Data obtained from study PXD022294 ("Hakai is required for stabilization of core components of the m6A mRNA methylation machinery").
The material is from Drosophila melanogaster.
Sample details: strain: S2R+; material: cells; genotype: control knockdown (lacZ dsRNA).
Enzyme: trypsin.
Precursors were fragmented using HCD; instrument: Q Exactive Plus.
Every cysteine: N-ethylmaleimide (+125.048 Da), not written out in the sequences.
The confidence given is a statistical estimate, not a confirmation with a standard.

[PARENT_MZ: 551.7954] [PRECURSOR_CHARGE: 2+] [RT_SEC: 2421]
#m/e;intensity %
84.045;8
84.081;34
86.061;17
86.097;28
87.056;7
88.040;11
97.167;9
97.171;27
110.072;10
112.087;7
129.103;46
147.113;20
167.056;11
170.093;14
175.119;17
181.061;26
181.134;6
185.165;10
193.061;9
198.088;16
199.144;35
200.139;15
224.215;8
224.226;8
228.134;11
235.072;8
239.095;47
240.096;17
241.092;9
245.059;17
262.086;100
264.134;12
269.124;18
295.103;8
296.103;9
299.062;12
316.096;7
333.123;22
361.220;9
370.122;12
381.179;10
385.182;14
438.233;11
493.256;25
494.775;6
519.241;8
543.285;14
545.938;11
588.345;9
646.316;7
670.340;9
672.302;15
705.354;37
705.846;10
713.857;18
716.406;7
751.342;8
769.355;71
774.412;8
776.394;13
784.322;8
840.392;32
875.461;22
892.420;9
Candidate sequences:
1. NLTKDDLQR - 0.90
Monoisotopic mass: 1101.5778 Da | Error: -1.4 ppm | Share of listed intensity explained: 19% | Bond coverage: 5 of 8 | Observed mass: 1101.576 Da
Fragment matches: 84.045 (Imm-Q-NH3) | 84.081 (Imm-K-NH3) | 86.097 (Imm-L/I) | 87.056 (a1) | 88.040 (Imm-D) | 112.087 (Imm-R-NH3) | 175.119 (y1) | 200.139 (a2) | 228.134 (b2) | 438.233 (y7++) | 494.775 (y8++) | 543.285 (precursor-NH3++) | 646.316 (y5) | 774.412 (y6) | 875.461 (y7)
Further peaks fit a co-eluting peptide: NM(ox)APSGFSM(ox)K (2+, m/z 551.24): 147.113 (y1) | 262.086 (b2) | 333.123 (b3) | 381.179 (y3) | 672.302 (y6) | 769.355 (y7) | 840.392 (y8)